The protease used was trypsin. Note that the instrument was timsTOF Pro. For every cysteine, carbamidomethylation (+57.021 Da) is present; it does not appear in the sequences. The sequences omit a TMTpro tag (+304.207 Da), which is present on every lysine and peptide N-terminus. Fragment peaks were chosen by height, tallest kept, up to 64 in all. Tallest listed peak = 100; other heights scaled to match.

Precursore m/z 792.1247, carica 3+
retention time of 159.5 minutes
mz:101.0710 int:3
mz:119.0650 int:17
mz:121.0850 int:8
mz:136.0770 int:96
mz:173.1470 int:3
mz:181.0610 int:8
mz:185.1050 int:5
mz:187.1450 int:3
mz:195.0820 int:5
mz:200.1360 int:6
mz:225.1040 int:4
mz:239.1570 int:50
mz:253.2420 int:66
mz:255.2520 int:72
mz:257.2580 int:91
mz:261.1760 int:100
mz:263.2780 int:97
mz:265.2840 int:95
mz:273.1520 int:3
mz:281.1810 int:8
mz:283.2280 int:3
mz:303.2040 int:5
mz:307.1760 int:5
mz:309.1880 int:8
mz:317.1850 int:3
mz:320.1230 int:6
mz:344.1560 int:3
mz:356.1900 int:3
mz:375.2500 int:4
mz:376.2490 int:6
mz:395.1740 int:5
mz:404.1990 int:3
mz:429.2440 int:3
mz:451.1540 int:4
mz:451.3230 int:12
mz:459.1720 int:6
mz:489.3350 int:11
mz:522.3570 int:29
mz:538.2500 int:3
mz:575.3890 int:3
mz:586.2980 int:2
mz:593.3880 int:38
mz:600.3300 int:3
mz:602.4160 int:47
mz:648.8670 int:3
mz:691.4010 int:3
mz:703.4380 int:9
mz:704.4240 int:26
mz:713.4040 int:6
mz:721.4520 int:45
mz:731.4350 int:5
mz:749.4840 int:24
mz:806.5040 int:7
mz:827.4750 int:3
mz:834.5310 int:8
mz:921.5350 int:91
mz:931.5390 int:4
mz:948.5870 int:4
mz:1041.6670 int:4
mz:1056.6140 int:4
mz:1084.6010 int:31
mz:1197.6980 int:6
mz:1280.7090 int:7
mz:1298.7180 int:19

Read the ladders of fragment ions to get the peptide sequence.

The precursor sits at m/z 792.1247 with charge 3+, so the neutral mass is 2373.352 Da.

y ions in order from the C-terminus, measured from water plus a proton (19.018):
y1 451.3230: +432.3052 = K(+304.21)
y2 522.3570: +71.0340 = A
y3 593.3880: +71.0310 = A
y4 721.4520: +128.0640 = Q
y5 834.5310: +113.0790 = L/I
y6 948.5870: +114.0560 = N
Final y -> MH+: 1425.77 = a gap of unknown composition

b ladder, read from the N-terminal end, beginning with a proton (1.007):
b1 376.2490: +375.2417 = A with the terminal +304.21
b2 489.3350: +113.0860 = L/I
b3 602.4160: +113.0810 = L/I
b4 749.4840: +147.0680 = F
b5 806.5040: +57.0200 = G
b6 921.5350: +115.0310 = D
b7 1084.6010: +163.0660 = Y
b8 1197.6980: +113.0970 = L/I

b 1197.6980 plus y 948.5870 differs from the neutral mass plus two protons by 229.08 = a mass that would fit D + N

The steps fix ALLFGDYL[229.08 Da]NLQAAK, where a mass stands for residues that they leave open. L stands for leucine or isoleucine, which have the same mass.

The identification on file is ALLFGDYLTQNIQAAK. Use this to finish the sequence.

TQ accounts for the 229.08 gap (calc. 229.106).
The peptide's calculated mass is 2373.355 Da.

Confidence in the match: firm, 99%
Explained peaks: Q immonium = 101.0710 | Y immonium = 136.0770 | internal FGD = 320.1230 | internal TQN = 344.1560 | internal QNI = 356.1900 | b1 = 376.2490 | y1 = 451.3230 | b2 = 489.3350 | y2 = 522.3570 | y3 = 593.3880 | b3 = 602.4160 | y4-H2O = 703.4380 | y4-NH3 = 704.4240 | y4 = 721.4520 | b4 = 749.4840 | b5 = 806.5040 | y5 = 834.5310 | b6 = 921.5350 | y6-NH3 = 931.5390 | y6 = 948.5870 | b7 = 1084.6010 | b8 = 1197.6980 | b9-H2O = 1280.7090 | b9 = 1298.7180